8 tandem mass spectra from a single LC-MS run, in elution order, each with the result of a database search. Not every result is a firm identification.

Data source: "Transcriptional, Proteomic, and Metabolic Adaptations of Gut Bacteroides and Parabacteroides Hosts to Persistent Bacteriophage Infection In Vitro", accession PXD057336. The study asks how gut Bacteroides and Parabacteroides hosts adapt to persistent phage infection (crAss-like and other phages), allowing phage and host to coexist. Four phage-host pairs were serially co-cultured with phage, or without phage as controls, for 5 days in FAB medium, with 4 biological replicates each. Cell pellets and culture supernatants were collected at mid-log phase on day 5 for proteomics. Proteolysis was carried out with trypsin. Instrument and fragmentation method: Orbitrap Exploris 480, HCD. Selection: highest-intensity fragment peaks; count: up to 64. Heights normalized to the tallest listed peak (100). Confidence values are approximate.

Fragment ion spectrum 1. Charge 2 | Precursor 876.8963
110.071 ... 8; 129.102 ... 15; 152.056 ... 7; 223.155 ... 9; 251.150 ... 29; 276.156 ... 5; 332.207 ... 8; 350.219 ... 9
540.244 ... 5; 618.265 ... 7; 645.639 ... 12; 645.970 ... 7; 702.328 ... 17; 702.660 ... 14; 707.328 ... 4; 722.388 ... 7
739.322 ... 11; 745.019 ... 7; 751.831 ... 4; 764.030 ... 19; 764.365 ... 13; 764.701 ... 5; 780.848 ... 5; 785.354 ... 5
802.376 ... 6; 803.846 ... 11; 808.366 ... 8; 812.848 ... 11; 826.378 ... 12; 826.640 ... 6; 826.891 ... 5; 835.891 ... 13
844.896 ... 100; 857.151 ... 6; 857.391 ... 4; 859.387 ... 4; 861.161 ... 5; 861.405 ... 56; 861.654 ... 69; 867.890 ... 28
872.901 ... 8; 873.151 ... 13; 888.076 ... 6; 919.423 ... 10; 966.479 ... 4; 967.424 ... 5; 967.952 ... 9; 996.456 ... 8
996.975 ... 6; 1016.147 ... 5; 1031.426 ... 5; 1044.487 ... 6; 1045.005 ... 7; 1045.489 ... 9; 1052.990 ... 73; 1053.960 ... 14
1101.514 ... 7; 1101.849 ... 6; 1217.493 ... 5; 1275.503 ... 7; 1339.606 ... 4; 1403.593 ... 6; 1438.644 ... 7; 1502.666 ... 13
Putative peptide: no confident match

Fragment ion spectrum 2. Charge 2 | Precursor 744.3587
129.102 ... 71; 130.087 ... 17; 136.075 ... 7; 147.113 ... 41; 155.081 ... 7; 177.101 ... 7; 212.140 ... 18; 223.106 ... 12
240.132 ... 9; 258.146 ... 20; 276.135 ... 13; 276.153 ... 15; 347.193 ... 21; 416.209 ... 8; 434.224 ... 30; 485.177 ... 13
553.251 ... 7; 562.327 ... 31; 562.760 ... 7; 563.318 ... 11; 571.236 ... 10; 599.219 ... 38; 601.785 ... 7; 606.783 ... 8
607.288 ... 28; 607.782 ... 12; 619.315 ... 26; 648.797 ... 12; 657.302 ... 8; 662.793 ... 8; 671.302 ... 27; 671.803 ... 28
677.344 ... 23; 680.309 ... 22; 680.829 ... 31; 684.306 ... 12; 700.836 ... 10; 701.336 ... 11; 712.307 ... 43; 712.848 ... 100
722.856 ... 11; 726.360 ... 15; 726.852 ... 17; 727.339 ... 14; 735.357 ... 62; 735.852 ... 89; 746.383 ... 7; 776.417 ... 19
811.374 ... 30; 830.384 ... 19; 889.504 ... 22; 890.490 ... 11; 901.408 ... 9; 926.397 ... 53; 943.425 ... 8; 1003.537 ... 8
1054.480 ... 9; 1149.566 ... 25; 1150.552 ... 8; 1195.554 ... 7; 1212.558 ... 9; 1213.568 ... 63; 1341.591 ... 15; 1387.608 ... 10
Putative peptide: SYD(-18.01)HNLVDKSAEK
Estimated confidence: 0.85
Annotation:
129.102 ... 71 (y1-H2O); 130.087 ... 17 (y1-NH3); 136.075 ... 7 (Y immonium); 147.113 ... 41 (y1); 155.081 ... 7 (unknown); 177.101 ... 7 (unknown); 212.140 ... 18 (unknown); 223.106 ... 12 (a2)
240.132 ... 9 (unknown); 258.146 ... 20 (y2-H2O); 276.135 ... 13 (unknown); 276.153 ... 15 (y2); 347.193 ... 21 (y3); 416.209 ... 8 (y4-H2O); 434.224 ... 30 (y4); 485.177 ... 13 (b4)
553.251 ... 7 (unknown); 562.327 ... 31 (y5); 562.760 ... 7 (b10-NH3²⁺); 563.318 ... 11 (unknown); 571.236 ... 10 (unknown); 599.219 ... 38 (b5); 601.785 ... 7 (unknown); 606.783 ... 8 (b11²⁺)
607.288 ... 28 (unknown); 607.782 ... 12 (unknown); 619.315 ... 26 (y11²⁺); 648.797 ... 12 (unknown); 657.302 ... 8 (unknown); 662.793 ... 8 (b12-NH3²⁺); 671.302 ... 27 (b12²⁺); 671.803 ... 28 (b12²⁺ iso1)
677.344 ... 23 (y6); 680.309 ... 22 (unknown); 680.829 ... 31 (unknown); 684.306 ... 12 (a6); 700.836 ... 10 (y12²⁺); 701.336 ... 11 (y12²⁺ iso1); 712.307 ... 43 (b6); 712.848 ... 100 (unknown)
722.856 ... 11 (unknown); 726.360 ... 15 (unknown); 726.852 ... 17 (unknown); 727.339 ... 14 (unknown); 735.357 ... 62 (prec-H2O²⁺); 735.852 ... 89 (prec-NH3²⁺); 746.383 ... 7 (unknown); 776.417 ... 19 (y7)
811.374 ... 30 (b7); 830.384 ... 19 (unknown); 889.504 ... 22 (y8); 890.490 ... 11 (unknown); 901.408 ... 9 (unknown); 926.397 ... 53 (b8); 943.425 ... 8 (unknown); 1003.537 ... 8 (y9)
1054.480 ... 9 (b9); 1149.566 ... 25 (unknown); 1150.552 ... 8 (unknown); 1195.554 ... 7 (b11-NH3); 1212.558 ... 9 (b11); 1213.568 ... 63 (unknown); 1341.591 ... 15 (b12); 1387.608 ... 10 (unknown)

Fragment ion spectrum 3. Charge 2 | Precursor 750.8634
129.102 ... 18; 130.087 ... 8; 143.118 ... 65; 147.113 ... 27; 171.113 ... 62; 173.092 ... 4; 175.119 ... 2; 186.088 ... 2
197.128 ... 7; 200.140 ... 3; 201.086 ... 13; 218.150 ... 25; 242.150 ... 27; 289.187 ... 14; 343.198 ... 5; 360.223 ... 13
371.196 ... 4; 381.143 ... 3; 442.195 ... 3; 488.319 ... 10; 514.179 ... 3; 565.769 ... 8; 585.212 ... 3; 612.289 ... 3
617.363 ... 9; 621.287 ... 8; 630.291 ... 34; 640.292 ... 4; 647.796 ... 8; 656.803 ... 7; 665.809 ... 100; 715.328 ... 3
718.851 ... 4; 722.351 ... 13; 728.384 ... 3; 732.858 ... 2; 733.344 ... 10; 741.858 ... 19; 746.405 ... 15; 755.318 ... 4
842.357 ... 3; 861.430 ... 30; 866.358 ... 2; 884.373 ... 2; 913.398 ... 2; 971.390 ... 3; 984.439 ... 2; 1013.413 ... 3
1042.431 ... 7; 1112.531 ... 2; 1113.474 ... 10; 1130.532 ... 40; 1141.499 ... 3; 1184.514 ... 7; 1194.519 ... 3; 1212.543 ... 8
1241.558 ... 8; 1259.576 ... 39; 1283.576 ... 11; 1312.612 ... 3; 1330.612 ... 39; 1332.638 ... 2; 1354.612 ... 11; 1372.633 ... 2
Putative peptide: GLAED(-18.01)ATDEEKAAAK
Estimated confidence: 0.50
Not ruled out: GLAEDAT(-18.01)DEEKAAAK [0.35]
Positional isomers that this scan does not fully resolve.
Annotation (top candidate):
129.102 ... 18 (y1-H2O); 130.087 ... 8 (y1-NH3); 143.118 ... 65 (a2); 147.113 ... 27 (y1); 171.113 ... 62 (b2); 173.092 ... 4 (AT internal); 175.119 ... 2 (unknown); 186.088 ... 2 (unknown)
197.128 ... 7 (unknown); 200.140 ... 3 (y2-H2O); 201.086 ... 13 (AE internal); 218.150 ... 25 (y2); 242.150 ... 27 (b3); 289.187 ... 14 (y3); 343.198 ... 5 (y4-NH3); 360.223 ... 13 (y4)
371.196 ... 4 (b4); 381.143 ... 3 (unknown); 442.195 ... 3 (unknown); 488.319 ... 10 (y5); 514.179 ... 3 (unknown); 565.769 ... 8 (y11²⁺); 585.212 ... 3 (unknown); 612.289 ... 3 (unknown)
617.363 ... 9 (y6); 621.287 ... 8 (y12-H2O²⁺); 630.291 ... 34 (y12²⁺); 640.292 ... 4 (b7); 647.796 ... 8 (unknown); 656.803 ... 7 (y13-H2O²⁺); 665.809 ... 100 (y13²⁺); 715.328 ... 3 (unknown)
718.851 ... 4 (unknown); 722.351 ... 13 (y14²⁺); 728.384 ... 3 (unknown); 732.858 ... 2 (unknown); 733.344 ... 10 (unknown); 741.858 ... 19 (prec-H2O²⁺); 746.405 ... 15 (y7); 755.318 ... 4 (b8)
842.357 ... 3 (unknown); 861.430 ... 30 (y8); 866.358 ... 2 (b9-H2O); 884.373 ... 2 (unknown); 913.398 ... 2 (unknown); 971.390 ... 3 (unknown); 984.439 ... 2 (unknown); 1013.413 ... 3 (b10)
1042.431 ... 7 (unknown); 1112.531 ... 2 (unknown); 1113.474 ... 10 (unknown); 1130.532 ... 40 (y11); 1141.499 ... 3 (b11); 1184.514 ... 7 (unknown); 1194.519 ... 3 (b12-H2O); 1212.543 ... 8 (b12)
1241.558 ... 8 (y12-H2O); 1259.576 ... 39 (y12); 1283.576 ... 11 (b13); 1312.612 ... 3 (y13-H2O); 1330.612 ... 39 (y13); 1332.638 ... 2 (unknown); 1354.612 ... 11 (b14); 1372.633 ... 2 (unknown)

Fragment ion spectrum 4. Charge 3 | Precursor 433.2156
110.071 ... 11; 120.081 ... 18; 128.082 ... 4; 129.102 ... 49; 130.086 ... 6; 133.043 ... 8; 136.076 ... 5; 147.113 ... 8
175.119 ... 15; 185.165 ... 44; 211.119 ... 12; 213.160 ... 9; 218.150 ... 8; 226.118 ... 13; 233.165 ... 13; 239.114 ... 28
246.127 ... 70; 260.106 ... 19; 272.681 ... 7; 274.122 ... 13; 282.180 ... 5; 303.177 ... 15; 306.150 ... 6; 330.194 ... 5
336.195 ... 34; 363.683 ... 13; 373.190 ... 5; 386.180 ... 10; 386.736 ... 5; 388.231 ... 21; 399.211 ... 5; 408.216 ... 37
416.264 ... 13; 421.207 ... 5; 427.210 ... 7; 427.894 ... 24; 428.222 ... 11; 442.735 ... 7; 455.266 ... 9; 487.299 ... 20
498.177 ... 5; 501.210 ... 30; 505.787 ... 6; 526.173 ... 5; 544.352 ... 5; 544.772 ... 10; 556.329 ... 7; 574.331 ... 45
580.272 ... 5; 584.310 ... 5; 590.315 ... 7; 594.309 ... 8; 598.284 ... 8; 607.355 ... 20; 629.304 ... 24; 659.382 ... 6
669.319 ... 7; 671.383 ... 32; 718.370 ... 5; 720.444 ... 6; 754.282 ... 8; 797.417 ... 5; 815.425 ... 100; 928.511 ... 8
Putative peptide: C(+39.99)GSTHIDKLQR
Estimated confidence: 0.40
Annotation:
110.071 ... 11 (H immonium); 120.081 ... 18 (unknown); 128.082 ... 4 (unknown); 129.102 ... 49 (unknown); 130.086 ... 6 (unknown); 133.043 ... 8 (unknown); 136.076 ... 5 (unknown); 147.113 ... 8 (unknown)
175.119 ... 15 (y1); 185.165 ... 44 (unknown); 211.119 ... 12 (unknown); 213.160 ... 9 (unknown); 218.150 ... 8 (unknown); 226.118 ... 13 (unknown); 233.165 ... 13 (unknown); 239.114 ... 28 (unknown)
246.127 ... 70 (unknown); 260.106 ... 19 (unknown); 272.681 ... 7 (y4²⁺); 274.122 ... 13 (unknown); 282.180 ... 5 (unknown); 303.177 ... 15 (y2); 306.150 ... 6 (unknown); 330.194 ... 5 (y5²⁺)
336.195 ... 34 (unknown); 363.683 ... 13 (unknown); 373.190 ... 5 (unknown); 386.180 ... 10 (unknown); 386.736 ... 5 (y6²⁺); 388.231 ... 21 (unknown); 399.211 ... 5 (unknown); 408.216 ... 37 (unknown)
416.264 ... 13 (y3); 421.207 ... 5 (unknown); 427.210 ... 7 (prec-H2O³⁺); 427.894 ... 24 (unknown); 428.222 ... 11 (unknown); 442.735 ... 7 (unknown); 455.266 ... 9 (y7²⁺); 487.299 ... 20 (unknown)
498.177 ... 5 (a5); 501.210 ... 30 (unknown); 505.787 ... 6 (y8²⁺); 526.173 ... 5 (b5); 544.352 ... 5 (y4); 544.772 ... 10 (unknown); 556.329 ... 7 (unknown); 574.331 ... 45 (unknown)
580.272 ... 5 (unknown); 584.310 ... 5 (unknown); 590.315 ... 7 (unknown); 594.309 ... 8 (unknown); 598.284 ... 8 (unknown); 607.355 ... 20 (unknown); 629.304 ... 24 (unknown); 659.382 ... 6 (y5)
669.319 ... 7 (unknown); 671.383 ... 32 (unknown); 718.370 ... 5 (unknown); 720.444 ... 6 (unknown); 754.282 ... 8 (b7); 797.417 ... 5 (unknown); 815.425 ... 100 (unknown); 928.511 ... 8 (unknown)

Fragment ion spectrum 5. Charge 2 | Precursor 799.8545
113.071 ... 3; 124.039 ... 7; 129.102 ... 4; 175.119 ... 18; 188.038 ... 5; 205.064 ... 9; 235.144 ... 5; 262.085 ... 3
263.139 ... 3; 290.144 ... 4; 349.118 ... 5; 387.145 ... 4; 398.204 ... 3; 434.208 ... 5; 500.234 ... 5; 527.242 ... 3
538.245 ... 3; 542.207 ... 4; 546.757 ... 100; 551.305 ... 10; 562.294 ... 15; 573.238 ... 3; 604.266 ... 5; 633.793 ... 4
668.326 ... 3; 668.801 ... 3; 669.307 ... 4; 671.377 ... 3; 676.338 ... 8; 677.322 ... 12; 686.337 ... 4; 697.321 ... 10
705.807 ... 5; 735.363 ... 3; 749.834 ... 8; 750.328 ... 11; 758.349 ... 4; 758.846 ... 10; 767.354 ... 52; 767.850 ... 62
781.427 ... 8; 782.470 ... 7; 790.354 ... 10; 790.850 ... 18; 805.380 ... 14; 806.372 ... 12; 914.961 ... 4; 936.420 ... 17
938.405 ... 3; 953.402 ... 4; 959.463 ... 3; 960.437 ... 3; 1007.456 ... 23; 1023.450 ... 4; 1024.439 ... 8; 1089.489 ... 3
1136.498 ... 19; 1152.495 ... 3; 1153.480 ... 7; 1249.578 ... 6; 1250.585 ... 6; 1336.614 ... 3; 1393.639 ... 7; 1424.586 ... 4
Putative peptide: GM(+15.99)GSLEAMENGSKDR with an M+1 precursor
Estimated confidence: 0.99
Annotation:
113.071 ... 3 (unknown); 124.039 ... 7 (unknown); 129.102 ... 4 (unknown); 175.119 ... 18 (y1); 188.038 ... 5 (unknown); 205.064 ... 9 (b2); 235.144 ... 5 (unknown); 262.085 ... 3 (b3)
263.139 ... 3 (unknown); 290.144 ... 4 (y2); 349.118 ... 5 (b4); 387.145 ... 4 (unknown); 398.204 ... 3 (b5-CH4SO); 434.208 ... 5 (unknown); 500.234 ... 5 (unknown); 527.242 ... 3 (b6-CH4SO)
538.245 ... 3 (unknown); 542.207 ... 4 (unknown); 546.757 ... 100 (unknown); 551.305 ... 10 (unknown); 562.294 ... 15 (y5); 573.238 ... 3 (b6-H2O); 604.266 ... 5 (unknown); 633.793 ... 4 (unknown)
668.326 ... 3 (unknown); 668.801 ... 3 (unknown); 669.307 ... 4 (unknown); 671.377 ... 3 (unknown); 676.338 ... 8 (y6); 677.322 ... 12 (unknown); 686.337 ... 4 (unknown); 697.321 ... 10 (y13²⁺)
705.807 ... 5 (unknown); 735.363 ... 3 (unknown); 749.834 ... 8 (unknown); 750.328 ... 11 (unknown); 758.349 ... 4 (unknown); 758.846 ... 10 (unknown); 767.354 ... 52 (prec-CH4SO²⁺); 767.850 ... 62 (prec-CH4SO²⁺ iso1)
781.427 ... 8 (unknown); 782.470 ... 7 (unknown); 790.354 ... 10 (unknown); 790.850 ... 18 (unknown); 805.380 ... 14 (y7); 806.372 ... 12 (unknown); 914.961 ... 4 (unknown); 936.420 ... 17 (y8)
938.405 ... 3 (unknown); 953.402 ... 4 (unknown); 959.463 ... 3 (unknown); 960.437 ... 3 (unknown); 1007.456 ... 23 (y9); 1023.450 ... 4 (unknown); 1024.439 ... 8 (unknown); 1089.489 ... 3 (unknown)
1136.498 ... 19 (y10); 1152.495 ... 3 (unknown); 1153.480 ... 7 (unknown); 1249.578 ... 6 (y11); 1250.585 ... 6 (y11 iso1); 1336.614 ... 3 (y12); 1393.639 ... 7 (y13); 1424.586 ... 4 (unknown)

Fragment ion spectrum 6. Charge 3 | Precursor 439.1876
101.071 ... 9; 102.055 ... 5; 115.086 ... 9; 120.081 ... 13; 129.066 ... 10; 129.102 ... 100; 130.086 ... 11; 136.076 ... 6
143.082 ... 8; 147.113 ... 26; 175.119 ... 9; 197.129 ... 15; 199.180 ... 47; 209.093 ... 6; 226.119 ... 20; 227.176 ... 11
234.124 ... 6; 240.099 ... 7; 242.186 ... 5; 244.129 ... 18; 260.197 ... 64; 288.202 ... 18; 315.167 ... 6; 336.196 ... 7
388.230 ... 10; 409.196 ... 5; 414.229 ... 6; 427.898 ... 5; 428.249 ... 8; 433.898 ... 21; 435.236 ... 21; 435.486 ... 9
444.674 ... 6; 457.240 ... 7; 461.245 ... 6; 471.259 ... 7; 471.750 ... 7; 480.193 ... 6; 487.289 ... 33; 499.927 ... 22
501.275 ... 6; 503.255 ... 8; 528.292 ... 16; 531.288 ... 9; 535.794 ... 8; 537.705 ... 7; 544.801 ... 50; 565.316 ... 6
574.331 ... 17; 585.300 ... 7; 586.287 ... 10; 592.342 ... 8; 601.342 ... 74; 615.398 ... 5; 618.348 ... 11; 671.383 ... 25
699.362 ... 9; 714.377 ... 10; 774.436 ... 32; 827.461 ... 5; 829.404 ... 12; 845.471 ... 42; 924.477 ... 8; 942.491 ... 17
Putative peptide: AAVDAGFC(+57.02)DHD(-18.01)R
Estimated confidence: 0.35
Annotation:
101.071 ... 9 (unknown); 102.055 ... 5 (unknown); 115.086 ... 9 (a2); 120.081 ... 13 (F immonium); 129.066 ... 10 (unknown); 129.102 ... 100 (unknown); 130.086 ... 11 (unknown); 136.076 ... 6 (unknown)
143.082 ... 8 (b2); 147.113 ... 26 (unknown); 175.119 ... 9 (y1); 197.129 ... 15 (unknown); 199.180 ... 47 (unknown); 209.093 ... 6 (unknown); 226.119 ... 20 (unknown); 227.176 ... 11 (unknown)
234.124 ... 6 (unknown); 240.099 ... 7 (unknown); 242.186 ... 5 (unknown); 244.129 ... 18 (unknown); 260.197 ... 64 (unknown); 288.202 ... 18 (unknown); 315.167 ... 6 (unknown); 336.196 ... 7 (unknown)
388.230 ... 10 (unknown); 409.196 ... 5 (y3); 414.229 ... 6 (unknown); 427.898 ... 5 (unknown); 428.249 ... 8 (unknown); 433.898 ... 21 (unknown); 435.236 ... 21 (unknown); 435.486 ... 9 (unknown)
444.674 ... 6 (y7²⁺); 457.240 ... 7 (unknown); 461.245 ... 6 (unknown); 471.259 ... 7 (unknown); 471.750 ... 7 (unknown); 480.193 ... 6 (y8²⁺); 487.289 ... 33 (unknown); 499.927 ... 22 (unknown)
501.275 ... 6 (unknown); 503.255 ... 8 (unknown); 528.292 ... 16 (unknown); 531.288 ... 9 (unknown); 535.794 ... 8 (unknown); 537.705 ... 7 (y9²⁺); 544.801 ... 50 (unknown); 565.316 ... 6 (unknown)
574.331 ... 17 (unknown); 585.300 ... 7 (unknown); 586.287 ... 10 (unknown); 592.342 ... 8 (unknown); 601.342 ... 74 (unknown); 615.398 ... 5 (unknown); 618.348 ... 11 (unknown); 671.383 ... 25 (unknown)
699.362 ... 9 (unknown); 714.377 ... 10 (unknown); 774.436 ... 32 (unknown); 827.461 ... 5 (unknown); 829.404 ... 12 (unknown); 845.471 ... 42 (unknown); 924.477 ... 8 (unknown); 942.491 ... 17 (unknown)

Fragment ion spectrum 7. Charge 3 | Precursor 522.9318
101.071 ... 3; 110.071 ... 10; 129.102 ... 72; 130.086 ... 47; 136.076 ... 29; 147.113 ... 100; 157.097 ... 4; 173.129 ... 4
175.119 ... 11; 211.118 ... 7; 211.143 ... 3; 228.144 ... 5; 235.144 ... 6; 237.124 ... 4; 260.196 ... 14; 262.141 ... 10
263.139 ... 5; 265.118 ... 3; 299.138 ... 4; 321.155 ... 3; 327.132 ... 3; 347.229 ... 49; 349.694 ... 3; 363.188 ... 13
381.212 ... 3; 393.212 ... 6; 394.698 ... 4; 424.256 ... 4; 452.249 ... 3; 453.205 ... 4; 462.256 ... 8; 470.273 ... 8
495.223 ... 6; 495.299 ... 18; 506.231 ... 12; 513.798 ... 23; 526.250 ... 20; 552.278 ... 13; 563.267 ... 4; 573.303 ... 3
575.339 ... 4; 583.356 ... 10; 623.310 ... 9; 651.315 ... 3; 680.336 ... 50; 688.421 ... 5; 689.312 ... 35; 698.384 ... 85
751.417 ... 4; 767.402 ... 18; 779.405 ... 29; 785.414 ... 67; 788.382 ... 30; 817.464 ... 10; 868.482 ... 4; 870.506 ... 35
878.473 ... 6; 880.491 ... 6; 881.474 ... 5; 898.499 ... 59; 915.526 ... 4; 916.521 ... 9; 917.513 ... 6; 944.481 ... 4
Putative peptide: KPTD(-18.01)GAAGVVYYTDK
Estimated confidence: 0.50
Not ruled out: KPT(-18.01)DGAAGVVYYTDK [0.35]
Positional isomers that this scan does not fully resolve.
Annotation (top candidate):
101.071 ... 3 (unknown); 110.071 ... 10 (unknown); 129.102 ... 72 (y1-H2O); 130.086 ... 47 (y1-NH3); 136.076 ... 29 (Y immonium); 147.113 ... 100 (y1); 157.097 ... 4 (unknown); 173.129 ... 4 (unknown)
175.119 ... 11 (unknown); 211.118 ... 7 (unknown); 211.143 ... 3 (unknown); 228.144 ... 5 (unknown); 235.144 ... 6 (unknown); 237.124 ... 4 (unknown); 260.196 ... 14 (unknown); 262.141 ... 10 (y2)
263.139 ... 5 (unknown); 265.118 ... 3 (unknown); 299.138 ... 4 (unknown); 321.155 ... 3 (unknown); 327.132 ... 3 (TD(-18.01)GA internal); 347.229 ... 49 (unknown); 349.694 ... 3 (unknown); 363.188 ... 13 (y3)
381.212 ... 3 (unknown); 393.212 ... 6 (unknown); 394.698 ... 4 (y6²⁺); 424.256 ... 4 (unknown); 452.249 ... 3 (unknown); 453.205 ... 4 (unknown); 462.256 ... 8 (unknown); 470.273 ... 8 (unknown)
495.223 ... 6 (PTD(-18.01)GAA internal); 495.299 ... 18 (unknown); 506.231 ... 12 (unknown); 513.798 ... 23 (unknown); 526.250 ... 20 (y4); 552.278 ... 13 (b6); 563.267 ... 4 (unknown); 573.303 ... 3 (unknown)
575.339 ... 4 (unknown); 583.356 ... 10 (unknown); 623.310 ... 9 (b7); 651.315 ... 3 (unknown); 680.336 ... 50 (b8); 688.421 ... 5 (unknown); 689.312 ... 35 (y5); 698.384 ... 85 (unknown)
751.417 ... 4 (unknown); 767.402 ... 18 (unknown); 779.405 ... 29 (b9); 785.414 ... 67 (unknown); 788.382 ... 30 (y6); 817.464 ... 10 (unknown); 868.482 ... 4 (unknown); 870.506 ... 35 (unknown)
878.473 ... 6 (b10); 880.491 ... 6 (unknown); 881.474 ... 5 (unknown); 898.499 ... 59 (unknown); 915.526 ... 4 (unknown); 916.521 ... 9 (unknown); 917.513 ... 6 (unknown); 944.481 ... 4 (y8)

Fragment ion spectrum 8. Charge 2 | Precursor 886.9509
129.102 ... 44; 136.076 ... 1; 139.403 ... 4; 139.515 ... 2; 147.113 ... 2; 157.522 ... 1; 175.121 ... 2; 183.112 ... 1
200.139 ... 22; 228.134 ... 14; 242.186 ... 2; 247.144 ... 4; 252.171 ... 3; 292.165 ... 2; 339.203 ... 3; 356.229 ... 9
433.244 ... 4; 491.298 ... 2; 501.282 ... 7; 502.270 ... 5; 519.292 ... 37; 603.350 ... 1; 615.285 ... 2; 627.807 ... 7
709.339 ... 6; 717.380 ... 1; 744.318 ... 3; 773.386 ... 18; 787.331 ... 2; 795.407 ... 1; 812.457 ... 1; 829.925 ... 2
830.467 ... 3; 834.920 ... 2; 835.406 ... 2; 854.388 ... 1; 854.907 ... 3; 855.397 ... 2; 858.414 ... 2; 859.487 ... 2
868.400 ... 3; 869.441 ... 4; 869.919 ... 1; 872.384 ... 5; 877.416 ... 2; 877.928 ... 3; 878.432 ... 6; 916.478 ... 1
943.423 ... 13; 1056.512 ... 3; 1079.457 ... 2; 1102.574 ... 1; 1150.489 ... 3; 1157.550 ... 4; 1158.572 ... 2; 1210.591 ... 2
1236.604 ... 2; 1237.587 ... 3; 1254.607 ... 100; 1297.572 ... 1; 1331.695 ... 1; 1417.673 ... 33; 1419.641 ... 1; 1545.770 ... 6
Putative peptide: NIKYPTIAQEN(-17.03)GTQGR
Estimated confidence: 0.40
Not ruled out: NIKYPTIAQENGTQ(-17.03)GR [0.25]
Positional isomers that this scan does not fully resolve.
Annotation (top candidate):
129.102 ... 44 (unknown); 136.076 ... 1 (Y immonium); 139.403 ... 4 (unknown); 139.515 ... 2 (unknown); 147.113 ... 2 (unknown); 157.522 ... 1 (unknown); 175.121 ... 2 (y1); 183.112 ... 1 (unknown)
200.139 ... 22 (a2); 228.134 ... 14 (b2); 242.186 ... 2 (IK internal); 247.144 ... 4 (unknown); 252.171 ... 3 (unknown); 292.165 ... 2 (KY internal); 339.203 ... 3 (b3-NH3); 356.229 ... 9 (b3)
433.244 ... 4 (unknown); 491.298 ... 2 (a4); 501.282 ... 7 (b4-H2O); 502.270 ... 5 (b4-NH3); 519.292 ... 37 (b4); 603.350 ... 1 (unknown); 615.285 ... 2 (y6); 627.807 ... 7 (y12²⁺)
709.339 ... 6 (y13²⁺); 717.380 ... 1 (unknown); 744.318 ... 3 (unknown); 773.386 ... 18 (y14²⁺); 787.331 ... 2 (unknown); 795.407 ... 1 (unknown); 812.457 ... 1 (b7-H2O); 829.925 ... 2 (y15²⁺)
830.467 ... 3 (b7); 834.920 ... 2 (unknown); 835.406 ... 2 (unknown); 854.388 ... 1 (unknown); 854.907 ... 3 (unknown); 855.397 ... 2 (unknown); 858.414 ... 2 (unknown); 859.487 ... 2 (unknown)
868.400 ... 3 (unknown); 869.441 ... 4 (unknown); 869.919 ... 1 (unknown); 872.384 ... 5 (y8); 877.416 ... 2 (unknown); 877.928 ... 3 (unknown); 878.432 ... 6 (prec-NH3²⁺); 916.478 ... 1 (unknown)
943.423 ... 13 (y9); 1056.512 ... 3 (y10); 1079.457 ... 2 (unknown); 1102.574 ... 1 (unknown); 1150.489 ... 3 (unknown); 1157.550 ... 4 (y11); 1158.572 ... 2 (unknown); 1210.591 ... 2 (unknown)
1236.604 ... 2 (y12-H2O); 1237.587 ... 3 (y12-NH3); 1254.607 ... 100 (y12); 1297.572 ... 1 (unknown); 1331.695 ... 1 (unknown); 1417.673 ... 33 (y13); 1419.641 ... 1 (unknown); 1545.770 ... 6 (y14)